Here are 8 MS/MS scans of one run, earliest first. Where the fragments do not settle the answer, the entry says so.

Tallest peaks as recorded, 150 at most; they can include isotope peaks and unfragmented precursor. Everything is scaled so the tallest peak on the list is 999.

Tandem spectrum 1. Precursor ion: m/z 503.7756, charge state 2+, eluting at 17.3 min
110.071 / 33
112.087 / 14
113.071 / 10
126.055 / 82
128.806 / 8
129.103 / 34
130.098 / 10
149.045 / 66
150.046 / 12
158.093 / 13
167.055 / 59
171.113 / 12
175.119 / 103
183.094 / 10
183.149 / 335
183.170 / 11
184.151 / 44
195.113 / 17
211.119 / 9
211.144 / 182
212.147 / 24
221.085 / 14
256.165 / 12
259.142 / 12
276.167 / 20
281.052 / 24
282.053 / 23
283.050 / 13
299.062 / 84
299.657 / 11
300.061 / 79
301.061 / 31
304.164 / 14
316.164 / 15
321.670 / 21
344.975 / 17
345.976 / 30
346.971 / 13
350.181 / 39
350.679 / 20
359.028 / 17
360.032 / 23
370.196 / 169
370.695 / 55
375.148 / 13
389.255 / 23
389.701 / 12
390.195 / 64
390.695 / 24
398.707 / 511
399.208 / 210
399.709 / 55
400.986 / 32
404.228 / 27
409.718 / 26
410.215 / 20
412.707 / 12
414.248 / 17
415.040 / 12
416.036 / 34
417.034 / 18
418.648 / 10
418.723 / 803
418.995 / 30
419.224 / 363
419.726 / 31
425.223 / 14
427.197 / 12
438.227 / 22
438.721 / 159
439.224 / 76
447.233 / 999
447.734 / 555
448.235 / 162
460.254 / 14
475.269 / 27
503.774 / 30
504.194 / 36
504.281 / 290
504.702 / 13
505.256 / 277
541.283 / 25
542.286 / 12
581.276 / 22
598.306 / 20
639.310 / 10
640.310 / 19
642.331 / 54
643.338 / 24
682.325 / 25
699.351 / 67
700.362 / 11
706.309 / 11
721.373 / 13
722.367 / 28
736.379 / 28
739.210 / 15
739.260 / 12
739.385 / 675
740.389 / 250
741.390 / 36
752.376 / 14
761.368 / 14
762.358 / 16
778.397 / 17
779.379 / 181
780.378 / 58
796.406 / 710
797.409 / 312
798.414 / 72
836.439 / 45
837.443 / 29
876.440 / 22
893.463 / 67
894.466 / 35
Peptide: IPPTH[+57.0215]QTR (90%)
Share of listed intensity explained: 55% | From protein: Egg-specific protein (693022, Q17219) | Taxon: Bombyx mori | Order not fixed by the main ion series: none
Ions assigned: 110.07 (Imm-H), 112.09 (Imm-R-17), 158.09 (y1-17), 175.12 (y1), 183.15 (a2), 184.15 (a2 isotope), 195.11 (int(PP)), 211.14 (b2), 212.15 (b2 isotope), 259.14 (y2-17), 276.17 (y2), 299.66 (y4^2), 350.18 (y5^2), 350.68 (y5^2 isotope), 389.70 (y6-18^2), 390.20 (y6-17^2), 390.70 (y6-17^2 isotope), 398.71 (y6^2), 399.21 (y6^2 isotope), 399.71 (y6^2 2nd isotope), 404.23 (y3), 438.23 (y7-18^2), 438.72 (y7-17^2), 439.22 (y7-17^2 isotope), 447.23 (y7^2), 447.73 (y7^2 isotope), 448.24 (y7^2 2nd isotope), 503.77 (prec^2), 581.28 (y4-17), 598.31 (y4), 682.33 (y5-17), 699.35 (y5), 778.40 (y6-18), 779.38 (y6-17), 780.38 (y6-17 isotope), 796.41 (y6), 797.41 (y6 isotope), 798.41 (y6 2nd isotope), 876.44 (y7-17), 893.46 (y7), 894.47 (y7 isotope)

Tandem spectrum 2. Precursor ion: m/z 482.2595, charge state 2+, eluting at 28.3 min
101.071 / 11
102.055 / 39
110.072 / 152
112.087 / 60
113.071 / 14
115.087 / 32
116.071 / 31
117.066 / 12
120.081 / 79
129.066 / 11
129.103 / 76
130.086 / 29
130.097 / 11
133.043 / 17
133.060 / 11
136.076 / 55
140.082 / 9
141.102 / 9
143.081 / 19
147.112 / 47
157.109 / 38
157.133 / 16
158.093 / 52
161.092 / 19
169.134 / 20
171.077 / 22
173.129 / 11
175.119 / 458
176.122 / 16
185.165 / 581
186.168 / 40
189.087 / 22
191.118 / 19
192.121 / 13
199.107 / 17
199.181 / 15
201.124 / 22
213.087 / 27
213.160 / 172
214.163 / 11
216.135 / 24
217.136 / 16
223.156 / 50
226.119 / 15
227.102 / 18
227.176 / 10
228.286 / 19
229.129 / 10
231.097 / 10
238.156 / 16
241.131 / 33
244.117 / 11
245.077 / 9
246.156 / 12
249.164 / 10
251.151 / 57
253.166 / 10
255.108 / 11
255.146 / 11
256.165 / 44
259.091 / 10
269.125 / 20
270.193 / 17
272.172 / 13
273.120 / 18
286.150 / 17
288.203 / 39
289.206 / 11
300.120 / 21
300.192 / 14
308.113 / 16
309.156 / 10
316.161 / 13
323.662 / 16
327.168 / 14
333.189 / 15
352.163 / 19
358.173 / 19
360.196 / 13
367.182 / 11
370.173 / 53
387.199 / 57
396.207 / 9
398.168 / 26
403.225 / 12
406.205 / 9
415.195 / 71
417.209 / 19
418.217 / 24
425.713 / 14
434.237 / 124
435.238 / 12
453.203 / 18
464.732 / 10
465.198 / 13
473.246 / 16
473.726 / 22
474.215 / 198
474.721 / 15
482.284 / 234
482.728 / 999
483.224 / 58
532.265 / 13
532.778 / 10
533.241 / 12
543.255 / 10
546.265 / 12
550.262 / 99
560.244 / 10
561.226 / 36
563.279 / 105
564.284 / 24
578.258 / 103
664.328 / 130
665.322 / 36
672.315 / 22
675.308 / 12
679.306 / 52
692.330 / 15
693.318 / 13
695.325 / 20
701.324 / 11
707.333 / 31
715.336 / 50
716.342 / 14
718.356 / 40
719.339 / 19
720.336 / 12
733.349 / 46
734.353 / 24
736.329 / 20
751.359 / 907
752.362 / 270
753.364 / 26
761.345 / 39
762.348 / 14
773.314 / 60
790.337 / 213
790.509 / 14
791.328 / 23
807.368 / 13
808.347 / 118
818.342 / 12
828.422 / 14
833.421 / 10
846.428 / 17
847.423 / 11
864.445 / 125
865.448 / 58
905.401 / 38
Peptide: VLSTETSAR (75%)
Ions assigned: 102.06 (Imm-E), 112.09 (Imm-R-17), 157.11 (y1-18), 158.09 (y1-17), 161.09 (int(ST-28)), 171.08 (int(ST-18)), 173.13 (int(LS-28)), 175.12 (y1), 176.12 (y1 isotope), 185.17 (a2), 186.17 (a2 isotope), 189.09 (int(ST)), 201.12 (int(LS)), 213.09 (int(TE-18)), 213.16 (b2), 214.16 (b2 isotope), 229.13 (y2-17), 231.10 (int(TE)), 246.16 (y2), 300.19 (b3), 316.16 (y3-17), 323.66 (y6-18^2), 333.19 (y3), 367.18 (y7-18^2), 417.21 (y4-17), 434.24 (y4), 435.24 (y4 isotope), 563.28 (y5), 564.28 (y5 isotope), 664.33 (y6), 733.35 (y7-18), 734.35 (y7-18 isotope), 751.36 (y7), 752.36 (y7 isotope), 753.36 (y7 2nd isotope), 846.43 (y8-18), 864.45 (y8), 865.45 (y8 isotope)

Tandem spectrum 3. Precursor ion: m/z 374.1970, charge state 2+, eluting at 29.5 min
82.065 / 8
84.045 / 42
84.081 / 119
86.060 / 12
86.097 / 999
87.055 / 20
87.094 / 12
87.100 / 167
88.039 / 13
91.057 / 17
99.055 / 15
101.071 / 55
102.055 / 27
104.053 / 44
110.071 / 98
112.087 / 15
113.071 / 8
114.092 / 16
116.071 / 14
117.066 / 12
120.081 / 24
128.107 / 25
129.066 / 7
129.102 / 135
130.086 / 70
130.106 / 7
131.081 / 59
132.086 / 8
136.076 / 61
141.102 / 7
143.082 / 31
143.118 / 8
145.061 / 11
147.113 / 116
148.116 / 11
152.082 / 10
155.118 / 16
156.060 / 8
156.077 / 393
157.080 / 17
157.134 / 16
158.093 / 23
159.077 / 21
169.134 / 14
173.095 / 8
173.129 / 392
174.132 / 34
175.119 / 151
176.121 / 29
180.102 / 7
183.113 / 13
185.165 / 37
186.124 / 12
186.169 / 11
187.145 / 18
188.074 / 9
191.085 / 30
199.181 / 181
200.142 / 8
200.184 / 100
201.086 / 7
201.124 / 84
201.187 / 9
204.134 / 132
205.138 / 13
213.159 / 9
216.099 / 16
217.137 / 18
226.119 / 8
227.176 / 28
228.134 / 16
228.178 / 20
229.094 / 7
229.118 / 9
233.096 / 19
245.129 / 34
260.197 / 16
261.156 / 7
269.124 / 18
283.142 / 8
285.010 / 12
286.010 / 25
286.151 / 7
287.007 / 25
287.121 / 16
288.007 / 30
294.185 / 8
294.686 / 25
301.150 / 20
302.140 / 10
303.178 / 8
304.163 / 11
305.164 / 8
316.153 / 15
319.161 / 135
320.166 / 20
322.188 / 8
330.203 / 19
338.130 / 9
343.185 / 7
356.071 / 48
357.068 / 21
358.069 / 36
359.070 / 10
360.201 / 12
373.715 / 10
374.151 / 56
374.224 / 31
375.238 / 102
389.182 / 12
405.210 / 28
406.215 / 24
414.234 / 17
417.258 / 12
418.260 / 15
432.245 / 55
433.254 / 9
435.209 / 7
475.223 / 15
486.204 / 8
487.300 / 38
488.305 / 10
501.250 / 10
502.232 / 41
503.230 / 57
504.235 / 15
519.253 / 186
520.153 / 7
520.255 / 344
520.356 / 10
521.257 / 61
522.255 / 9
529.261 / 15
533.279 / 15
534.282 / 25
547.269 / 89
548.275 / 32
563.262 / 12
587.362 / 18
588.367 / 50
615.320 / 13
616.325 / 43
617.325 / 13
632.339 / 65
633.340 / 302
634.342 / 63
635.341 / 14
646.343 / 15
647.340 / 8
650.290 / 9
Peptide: TVDLN[+0.9840]GK (99%)
Share of listed intensity explained: 40% | From protein: Rab1 protein (rabB, O16143) | Taxon: Bombyx mori | Order not fixed by the main ion series: none
Ions assigned: 84.08 (Imm-K-17), 86.10 (Imm-L/I), 87.10 (Imm-L/I isotope), 88.04 (Imm-D), 129.10 (y1-18), 130.09 (y1-17), 130.11 (y1-18 isotope), 147.11 (y1), 148.12 (y1 isotope), 173.13 (a2), 174.13 (a2 isotope), 183.11 (b2-18), 186.12 (y2-18), 201.12 (b2), 204.13 (y2), 205.14 (y2 isotope), 301.15 (y3-18), 316.15 (b3), 319.16 (y3), 320.17 (y3 isotope), 414.23 (y4-18), 432.25 (y4), 529.26 (y5-18), 547.27 (y5), 548.28 (y5 isotope), 646.34 (y6), 647.34 (y6 isotope)

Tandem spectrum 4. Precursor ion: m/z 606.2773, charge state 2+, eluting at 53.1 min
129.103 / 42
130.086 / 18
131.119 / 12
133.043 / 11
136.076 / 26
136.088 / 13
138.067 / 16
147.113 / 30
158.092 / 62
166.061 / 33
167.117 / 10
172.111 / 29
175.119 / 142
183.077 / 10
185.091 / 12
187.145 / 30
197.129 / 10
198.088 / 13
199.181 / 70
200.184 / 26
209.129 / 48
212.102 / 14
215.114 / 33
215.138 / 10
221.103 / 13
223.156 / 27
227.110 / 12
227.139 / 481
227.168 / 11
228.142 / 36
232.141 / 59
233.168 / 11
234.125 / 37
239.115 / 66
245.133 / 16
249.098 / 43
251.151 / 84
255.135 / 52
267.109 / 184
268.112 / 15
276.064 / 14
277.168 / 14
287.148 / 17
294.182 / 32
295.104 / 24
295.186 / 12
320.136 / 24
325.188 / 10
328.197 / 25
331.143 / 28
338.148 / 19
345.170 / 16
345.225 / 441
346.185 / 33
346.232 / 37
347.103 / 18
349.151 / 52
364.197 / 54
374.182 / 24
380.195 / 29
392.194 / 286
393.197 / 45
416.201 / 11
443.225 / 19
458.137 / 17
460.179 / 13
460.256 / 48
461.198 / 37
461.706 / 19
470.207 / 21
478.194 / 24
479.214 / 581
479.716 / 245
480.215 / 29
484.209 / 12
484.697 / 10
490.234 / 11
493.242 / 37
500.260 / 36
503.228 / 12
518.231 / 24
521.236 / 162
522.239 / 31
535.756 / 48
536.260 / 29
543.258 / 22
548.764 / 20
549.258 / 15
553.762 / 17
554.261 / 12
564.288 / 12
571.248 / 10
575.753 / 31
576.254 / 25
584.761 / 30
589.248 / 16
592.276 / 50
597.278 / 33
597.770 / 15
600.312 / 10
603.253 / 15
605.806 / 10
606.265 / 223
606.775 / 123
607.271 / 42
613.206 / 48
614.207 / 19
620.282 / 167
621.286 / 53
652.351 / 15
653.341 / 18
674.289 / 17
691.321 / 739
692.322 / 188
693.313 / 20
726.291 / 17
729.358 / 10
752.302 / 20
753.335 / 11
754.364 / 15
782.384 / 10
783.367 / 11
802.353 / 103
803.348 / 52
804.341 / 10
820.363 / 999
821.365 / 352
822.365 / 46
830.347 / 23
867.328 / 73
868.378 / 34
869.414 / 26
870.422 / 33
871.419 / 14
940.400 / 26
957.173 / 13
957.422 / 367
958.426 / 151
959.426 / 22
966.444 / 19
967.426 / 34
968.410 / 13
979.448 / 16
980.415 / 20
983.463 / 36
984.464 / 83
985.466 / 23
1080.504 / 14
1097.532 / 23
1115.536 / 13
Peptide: [+26.0157]-DLHEAC[+57.0215]DLGR (90%)
Share of listed intensity explained: 75% | Order not fixed by the main ion series: none
Ions assigned: 133.04 (Imm-C(cam)), 158.09 (y1-17), 175.12 (y1), 215.11 (y2-17), 223.16 (int(LH-28)), 227.14 (a2), 228.14 (a2 isotope), 232.14 (y2), 239.12 (int(HE-28)), 249.10 (int(HE-18)), 251.15 (int(LH)), 255.14 (b2), 267.11 (int(HE)), 268.11 (int(HE) isotope), 276.06 (int(C[+57.0215]D)), 320.14 (int(HEA-18)), 328.20 (y3-17), 338.15 (int(HEA)), 345.23 (y3), 347.10 (int(AC[+57.0215]D)), 364.20 (a3), 374.18 (b3-18), 380.20 (int(LHE)), 392.19 (b3), 393.20 (b3 isotope), 443.23 (y4-17), 460.26 (y4), 470.21 (y8-18^2), 479.21 (y8^2), 479.72 (y8^2 isotope), 480.22 (y8^2 2nd isotope), 493.24 (a4), 503.23 (b4-18), 521.24 (b4), 522.24 (b4 isotope), 535.76 (y9^2), 536.26 (y9^2 isotope), 592.28 (b5), 597.28 (prec-18^2), 597.77 (prec-17^2), 603.25 (y5-17), 620.28 (y5), 621.29 (y5 isotope), 674.29 (y6-17), 691.32 (y6), 692.32 (y6 isotope), 752.30 (b6), 802.35 (y7-18), 820.36 (y7), 821.37 (y7 isotope), 822.37 (y7 2nd isotope), 867.33 (b7), 940.40 (y8-17), 957.42 (y8), 958.43 (y8 isotope), 959.43 (y8 2nd isotope), 980.42 (b8)

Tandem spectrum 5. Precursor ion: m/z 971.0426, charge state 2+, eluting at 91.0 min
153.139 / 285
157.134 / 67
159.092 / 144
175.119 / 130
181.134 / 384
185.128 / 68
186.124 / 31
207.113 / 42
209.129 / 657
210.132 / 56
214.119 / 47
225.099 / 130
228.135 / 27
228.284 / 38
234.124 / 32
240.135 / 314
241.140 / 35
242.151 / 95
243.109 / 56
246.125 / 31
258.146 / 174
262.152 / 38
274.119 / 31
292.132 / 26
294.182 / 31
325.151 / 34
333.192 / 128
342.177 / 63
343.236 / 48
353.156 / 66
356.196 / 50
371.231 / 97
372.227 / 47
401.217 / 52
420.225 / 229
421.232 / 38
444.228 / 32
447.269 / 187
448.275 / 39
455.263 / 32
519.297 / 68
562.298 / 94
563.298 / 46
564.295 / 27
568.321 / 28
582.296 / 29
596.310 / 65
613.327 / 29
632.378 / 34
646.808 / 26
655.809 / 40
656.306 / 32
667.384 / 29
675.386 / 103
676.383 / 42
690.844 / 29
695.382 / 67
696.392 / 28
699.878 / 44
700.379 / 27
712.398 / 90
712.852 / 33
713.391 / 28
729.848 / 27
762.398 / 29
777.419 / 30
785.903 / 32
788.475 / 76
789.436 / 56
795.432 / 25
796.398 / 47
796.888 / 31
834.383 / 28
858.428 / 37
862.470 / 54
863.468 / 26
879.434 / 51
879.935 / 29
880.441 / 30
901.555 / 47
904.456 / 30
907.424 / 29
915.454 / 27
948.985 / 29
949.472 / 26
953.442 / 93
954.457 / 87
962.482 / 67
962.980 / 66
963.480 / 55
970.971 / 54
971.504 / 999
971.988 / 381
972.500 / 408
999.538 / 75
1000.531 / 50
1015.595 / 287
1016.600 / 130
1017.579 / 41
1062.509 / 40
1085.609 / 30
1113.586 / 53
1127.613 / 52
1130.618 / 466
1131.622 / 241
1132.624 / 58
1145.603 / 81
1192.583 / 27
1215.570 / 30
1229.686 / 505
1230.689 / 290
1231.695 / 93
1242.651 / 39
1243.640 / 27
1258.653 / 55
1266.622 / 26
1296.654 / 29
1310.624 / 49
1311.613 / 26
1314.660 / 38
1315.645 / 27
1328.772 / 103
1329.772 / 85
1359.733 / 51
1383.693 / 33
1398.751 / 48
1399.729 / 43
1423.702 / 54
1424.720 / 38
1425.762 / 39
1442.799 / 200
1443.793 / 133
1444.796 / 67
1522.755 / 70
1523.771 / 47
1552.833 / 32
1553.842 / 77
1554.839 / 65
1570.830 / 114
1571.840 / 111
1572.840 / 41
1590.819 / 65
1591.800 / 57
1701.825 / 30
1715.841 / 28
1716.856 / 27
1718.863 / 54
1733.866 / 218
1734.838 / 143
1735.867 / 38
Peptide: GSIIQNVVNNLIIDK[+58.0055]SR (70%)
Ions assigned: 175.12 (y1), 240.14 (b3-18), 241.14 (b3-18 isotope), 258.15 (b3), 262.15 (y2), 342.18 (int(QNV)), 343.24 (a4), 356.20 (int(IQN)), 371.23 (b4), 455.26 (int(IQNV)), 596.31 (b6-17), 613.33 (b6), 695.38 (b7-17), 712.40 (b7), 713.39 (y12-17^2), 777.42 (y13-17^2), 789.44 (y6), 999.54 (y8-17), 1113.59 (y9-17), 1130.62 (y9), 1131.62 (y9 isotope), 1132.62 (y9 2nd isotope), 1229.69 (y10), 1230.69 (y10 isotope), 1231.70 (y10 2nd isotope), 1328.77 (y11), 1329.77 (y11 isotope), 1425.76 (y12-17), 1442.80 (y12), 1443.79 (y12 isotope), 1444.80 (y12 2nd isotope), 1552.83 (y13-18), 1553.84 (y13-17), 1554.84 (y13-17 isotope)

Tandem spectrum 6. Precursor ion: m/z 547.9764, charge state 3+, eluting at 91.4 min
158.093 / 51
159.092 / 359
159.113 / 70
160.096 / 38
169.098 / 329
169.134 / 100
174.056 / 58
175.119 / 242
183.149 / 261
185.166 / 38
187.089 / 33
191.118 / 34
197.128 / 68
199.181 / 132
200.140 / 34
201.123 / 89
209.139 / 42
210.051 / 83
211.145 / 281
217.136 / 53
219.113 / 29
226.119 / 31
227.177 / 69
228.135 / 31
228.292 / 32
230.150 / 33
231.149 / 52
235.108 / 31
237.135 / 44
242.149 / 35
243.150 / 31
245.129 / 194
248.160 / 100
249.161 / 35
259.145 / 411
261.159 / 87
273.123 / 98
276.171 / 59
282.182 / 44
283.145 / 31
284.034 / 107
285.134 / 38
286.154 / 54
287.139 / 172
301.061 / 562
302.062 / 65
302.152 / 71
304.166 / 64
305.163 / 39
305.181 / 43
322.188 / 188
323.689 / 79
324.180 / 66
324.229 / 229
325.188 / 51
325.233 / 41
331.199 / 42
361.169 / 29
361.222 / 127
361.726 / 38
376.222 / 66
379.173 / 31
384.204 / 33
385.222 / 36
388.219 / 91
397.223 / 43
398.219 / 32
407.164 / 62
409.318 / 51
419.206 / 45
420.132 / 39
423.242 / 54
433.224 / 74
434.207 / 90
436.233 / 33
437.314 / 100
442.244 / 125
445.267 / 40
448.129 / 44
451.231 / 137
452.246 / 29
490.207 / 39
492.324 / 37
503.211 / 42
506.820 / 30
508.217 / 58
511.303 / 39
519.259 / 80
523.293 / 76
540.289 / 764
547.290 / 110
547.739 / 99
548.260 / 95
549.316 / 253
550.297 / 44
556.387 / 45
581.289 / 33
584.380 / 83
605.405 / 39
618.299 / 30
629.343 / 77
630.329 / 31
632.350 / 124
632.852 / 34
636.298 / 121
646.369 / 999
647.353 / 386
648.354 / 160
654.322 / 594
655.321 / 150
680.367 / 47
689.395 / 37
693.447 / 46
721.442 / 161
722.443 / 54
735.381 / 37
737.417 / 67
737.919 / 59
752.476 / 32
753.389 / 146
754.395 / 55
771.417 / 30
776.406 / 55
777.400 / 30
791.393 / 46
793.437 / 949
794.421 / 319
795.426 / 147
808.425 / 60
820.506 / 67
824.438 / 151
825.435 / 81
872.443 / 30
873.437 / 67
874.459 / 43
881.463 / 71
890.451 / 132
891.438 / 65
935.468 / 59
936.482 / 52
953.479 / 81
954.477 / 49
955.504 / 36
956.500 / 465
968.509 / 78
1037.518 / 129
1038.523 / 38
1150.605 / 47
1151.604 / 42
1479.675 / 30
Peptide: PAPLLLFHVPDGHTK (98%)
Share of listed intensity explained: 17% | Order not fixed by the main ion series: P1-A2, P3-L4, P10-D11, T14-K15
Ions assigned: 169.10 (b2), 230.15 (y2-18), 248.16 (y2), 249.16 (y2 isotope), 361.22 (b4-18), 385.22 (y3), 442.24 (y4), 445.27 (b8^2), 492.32 (b5), 519.26 (y9^2), 605.41 (b6), 632.35 (y11^2), 632.85 (y11^2 isotope), 654.32 (y6), 655.32 (y6 isotope), 680.37 (y12-17^2), 735.38 (y7-18), 737.42 (y13^2), 737.92 (y13^2 isotope), 752.48 (b7), 753.39 (y7), 754.40 (y7 isotope), 872.44 (y8-18), 890.45 (y8), 1037.52 (y9), 1038.52 (y9 isotope), 1150.61 (y10), 1151.60 (y10 isotope)

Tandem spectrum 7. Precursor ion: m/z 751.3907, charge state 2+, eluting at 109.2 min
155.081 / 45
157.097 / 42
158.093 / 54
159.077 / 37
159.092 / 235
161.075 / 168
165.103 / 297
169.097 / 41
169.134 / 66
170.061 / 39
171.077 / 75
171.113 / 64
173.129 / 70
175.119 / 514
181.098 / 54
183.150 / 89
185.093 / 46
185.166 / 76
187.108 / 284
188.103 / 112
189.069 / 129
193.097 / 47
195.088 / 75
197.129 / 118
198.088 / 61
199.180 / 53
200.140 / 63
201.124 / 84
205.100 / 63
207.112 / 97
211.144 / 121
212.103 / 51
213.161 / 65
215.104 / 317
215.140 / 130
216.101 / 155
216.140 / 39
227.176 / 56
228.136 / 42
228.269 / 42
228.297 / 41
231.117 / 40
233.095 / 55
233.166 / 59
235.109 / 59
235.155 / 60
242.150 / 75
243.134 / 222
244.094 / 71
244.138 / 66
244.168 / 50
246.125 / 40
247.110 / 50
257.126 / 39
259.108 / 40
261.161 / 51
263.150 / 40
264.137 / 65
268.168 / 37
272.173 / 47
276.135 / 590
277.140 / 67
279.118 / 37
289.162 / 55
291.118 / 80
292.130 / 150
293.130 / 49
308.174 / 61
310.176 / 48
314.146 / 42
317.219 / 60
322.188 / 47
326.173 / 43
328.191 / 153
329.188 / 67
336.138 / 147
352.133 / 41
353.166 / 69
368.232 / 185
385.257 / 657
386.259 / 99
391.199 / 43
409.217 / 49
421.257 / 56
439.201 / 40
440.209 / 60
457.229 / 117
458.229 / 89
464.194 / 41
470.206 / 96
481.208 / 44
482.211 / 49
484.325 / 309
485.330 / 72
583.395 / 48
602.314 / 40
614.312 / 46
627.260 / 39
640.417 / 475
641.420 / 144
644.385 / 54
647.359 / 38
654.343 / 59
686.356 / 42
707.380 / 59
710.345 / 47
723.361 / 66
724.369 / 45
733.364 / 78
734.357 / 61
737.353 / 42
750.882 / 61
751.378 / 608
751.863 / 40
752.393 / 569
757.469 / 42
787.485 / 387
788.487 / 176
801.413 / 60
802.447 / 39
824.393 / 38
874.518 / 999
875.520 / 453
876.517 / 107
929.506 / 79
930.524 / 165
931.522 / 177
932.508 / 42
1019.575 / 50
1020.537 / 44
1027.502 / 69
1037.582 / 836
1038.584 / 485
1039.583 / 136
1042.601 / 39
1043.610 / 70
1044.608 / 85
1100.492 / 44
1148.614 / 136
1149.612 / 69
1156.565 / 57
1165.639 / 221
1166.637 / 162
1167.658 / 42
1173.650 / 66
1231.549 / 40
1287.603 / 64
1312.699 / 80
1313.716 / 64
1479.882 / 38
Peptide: GMFQYSFGVVPLR at M+1 (99%)
Share of listed intensity explained: 52% | From protein: Acyltransferase (MOGAT2, A0A0G3EZA8) | Taxon: Bombyx mori | Order not fixed by the main ion series: G1-M2, P11-L12
Ions assigned: 157.10 (int(GV)), 158.09 (y1-17), 161.08 (a2), 169.13 (int(VP-28)), 175.12 (y1), 183.15 (int(PL-28)), 189.07 (b2), 197.13 (int(VP)), 205.10 (int(FG)), 207.11 (int(SF-28)), 211.14 (int(PL)), 235.11 (int(SF)), 264.14 (int(QY-28)), 276.14 (int(FQ)), 277.14 (int(FQ) isotope), 279.12 (int(MF)), 292.13 (int(QY)), 293.13 (int(QY) isotope), 336.14 (b3), 368.23 (y3-17), 385.26 (y3), 386.26 (y3 isotope), 391.20 (int(SFGV)), 439.20 (int(FQY)), 464.19 (b4), 484.33 (y4), 485.33 (y4 isotope), 583.40 (y5), 627.26 (b5), 640.42 (y6), 641.42 (y6 isotope), 787.49 (y7), 788.49 (y7 isotope), 874.52 (y8), 875.52 (y8 isotope), 876.52 (y8 2nd isotope), 1019.58 (y9-18), 1037.58 (y9), 1038.58 (y9 isotope), 1039.58 (y9 2nd isotope), 1148.61 (y10-17), 1149.61 (y10-17 isotope), 1165.64 (y10), 1166.64 (y10 isotope), 1312.70 (y11)

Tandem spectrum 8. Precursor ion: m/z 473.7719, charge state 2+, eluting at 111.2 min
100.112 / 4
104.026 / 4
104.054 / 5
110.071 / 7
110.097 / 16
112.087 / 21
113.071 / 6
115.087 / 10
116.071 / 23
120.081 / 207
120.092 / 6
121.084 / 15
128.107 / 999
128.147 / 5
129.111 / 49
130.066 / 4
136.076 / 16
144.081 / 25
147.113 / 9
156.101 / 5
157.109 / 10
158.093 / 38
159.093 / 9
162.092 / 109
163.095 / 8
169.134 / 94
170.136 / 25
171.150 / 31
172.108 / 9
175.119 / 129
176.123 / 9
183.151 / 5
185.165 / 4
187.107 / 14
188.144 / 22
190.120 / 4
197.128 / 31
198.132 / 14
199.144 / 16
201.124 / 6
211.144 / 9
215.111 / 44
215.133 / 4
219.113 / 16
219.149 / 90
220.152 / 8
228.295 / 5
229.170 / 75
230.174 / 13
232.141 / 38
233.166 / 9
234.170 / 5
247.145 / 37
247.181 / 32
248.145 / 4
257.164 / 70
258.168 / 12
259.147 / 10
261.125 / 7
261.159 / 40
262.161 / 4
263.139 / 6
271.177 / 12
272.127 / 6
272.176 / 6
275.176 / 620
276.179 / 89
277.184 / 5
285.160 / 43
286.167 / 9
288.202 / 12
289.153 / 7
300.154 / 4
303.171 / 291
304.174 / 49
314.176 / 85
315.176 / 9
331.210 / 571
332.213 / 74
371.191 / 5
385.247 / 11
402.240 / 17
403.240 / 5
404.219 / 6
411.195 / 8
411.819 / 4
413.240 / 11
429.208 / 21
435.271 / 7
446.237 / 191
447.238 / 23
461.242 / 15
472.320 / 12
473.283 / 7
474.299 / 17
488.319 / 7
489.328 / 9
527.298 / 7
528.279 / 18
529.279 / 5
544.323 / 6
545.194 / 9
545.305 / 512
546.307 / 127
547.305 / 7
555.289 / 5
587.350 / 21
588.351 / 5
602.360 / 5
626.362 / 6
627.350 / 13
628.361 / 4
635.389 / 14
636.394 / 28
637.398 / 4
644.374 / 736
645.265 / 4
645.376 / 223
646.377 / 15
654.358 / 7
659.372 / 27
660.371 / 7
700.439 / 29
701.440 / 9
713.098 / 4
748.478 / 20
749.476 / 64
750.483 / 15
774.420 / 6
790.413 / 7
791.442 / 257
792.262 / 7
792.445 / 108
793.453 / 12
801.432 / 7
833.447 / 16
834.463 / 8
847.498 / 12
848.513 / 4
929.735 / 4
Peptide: [+42.0106]-LFVVDVGR (85%)
Share of listed intensity explained: 81% | From protein: Carboxylic ester hydrolase (Bmcce-7, E1CGA6) | Taxon: Bombyx mori | Order not fixed by the main ion series: none
Ions assigned: 112.09 (Imm-R-17), 120.08 (Imm-F), 121.08 (Imm-F isotope), 128.11 (a1), 129.11 (a1 isotope), 156.10 (b1), 157.11 (y1-18), 158.09 (y1-17), 171.15 (int(VV-28)), 175.12 (y1), 176.12 (y1 isotope), 199.14 (int(VV)), 219.15 (int(FV-28)), 220.15 (int(FV-28) isotope), 232.14 (y2), 247.15 (int(FV)), 248.15 (int(FV) isotope), 272.13 (int(DVG)), 275.18 (a2), 276.18 (a2 isotope), 277.18 (a2 2nd isotope), 285.16 (b2-18), 303.17 (b2), 304.17 (b2 isotope), 314.18 (y6-17^2), 331.21 (y3), 332.21 (y3 isotope), 371.19 (int(VDVG)), 402.24 (b3), 403.24 (b3 isotope), 413.24 (int(VVDV)), 429.21 (y4-17), 446.24 (y4), 447.24 (y4 isotope), 461.24 (int(FVVD)), 527.30 (y5-18), 528.28 (y5-17), 529.28 (y5-17 isotope), 545.31 (y5), 546.31 (y5 isotope), 626.36 (y6-18), 627.35 (y6-17), 644.37 (y6), 645.38 (y6 isotope), 646.38 (y6 2nd isotope), 774.42 (y7-17), 791.44 (y7), 792.45 (y7 isotope), 793.45 (y7 2nd isotope)

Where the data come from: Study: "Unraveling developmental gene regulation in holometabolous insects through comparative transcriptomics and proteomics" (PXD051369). The analysed material came from Bombyx mori. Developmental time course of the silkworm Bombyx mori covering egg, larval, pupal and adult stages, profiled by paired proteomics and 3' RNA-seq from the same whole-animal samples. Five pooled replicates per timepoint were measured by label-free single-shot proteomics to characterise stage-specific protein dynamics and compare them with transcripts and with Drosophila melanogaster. Conditions of this sample: material: whole animal; time: egg, freshly laid (white); stage: egg. The sample was digested using trypsin. Mass spectrometer: Orbitrap Exploris 480. Fragmentation method: HCD.